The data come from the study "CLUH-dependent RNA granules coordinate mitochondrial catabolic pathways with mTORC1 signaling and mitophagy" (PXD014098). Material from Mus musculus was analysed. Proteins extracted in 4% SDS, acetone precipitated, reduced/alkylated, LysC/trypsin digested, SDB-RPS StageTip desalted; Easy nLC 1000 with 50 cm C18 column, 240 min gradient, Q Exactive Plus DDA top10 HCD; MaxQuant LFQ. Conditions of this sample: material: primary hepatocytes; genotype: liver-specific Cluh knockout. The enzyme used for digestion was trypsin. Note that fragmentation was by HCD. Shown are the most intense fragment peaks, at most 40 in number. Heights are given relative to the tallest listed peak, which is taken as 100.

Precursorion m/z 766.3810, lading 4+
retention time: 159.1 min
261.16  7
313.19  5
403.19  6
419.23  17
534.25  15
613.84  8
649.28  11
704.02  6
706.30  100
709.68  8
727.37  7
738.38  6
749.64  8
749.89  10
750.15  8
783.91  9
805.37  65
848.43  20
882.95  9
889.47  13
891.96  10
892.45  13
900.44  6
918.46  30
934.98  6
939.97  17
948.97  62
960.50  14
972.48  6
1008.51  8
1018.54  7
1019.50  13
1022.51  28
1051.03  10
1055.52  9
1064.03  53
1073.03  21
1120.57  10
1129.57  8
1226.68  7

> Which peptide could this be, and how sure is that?
LAQAWFNSHRELLESNFTLVGDDGTNK - 0.99

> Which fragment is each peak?
| m/z | ion |
|---|---|
| 261.16 | y2+ |
| 419.23 | y4+ |
| 534.25 | y5+ |
| 649.28 | y6+ |
| 706.30 | y7+ |
| 805.37 | y8+ |
| 403.19 | y8++ |
| 1019.50 | y10+ |
| 313.19 | b3+ |
| 918.46 | b8+ |
| 727.37 | b12++ |
| 783.91 | b13++ |
| 848.43 | b14++ |
| 891.96 | b15++ |
| 948.97 | b16++ |
| 1022.51 | b17++ |
| 1073.03 | b18++ |
| 1129.57 | b19++ |
| 900.44 | b8-H2O+ |
| 882.95 | b15-H2O++ |
| 939.97 | b16-H2O++ |
| 1064.03 | b18-H2O++ |
| 1120.57 | b19-H2O++ |
| 892.45 | b15++ isotope |

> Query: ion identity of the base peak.
The peak at m/z 706.30 belongs to y7+, i.e. the last 7 residues (GDDGTNK), charge 1+.

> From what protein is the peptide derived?
PAT complex subunit CCDC47 (Ccdc47, Q9D024), residues 163 to 189.

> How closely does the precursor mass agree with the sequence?
Taking 766.3796 as the calculated m/z, the error equals +1.8 ppm.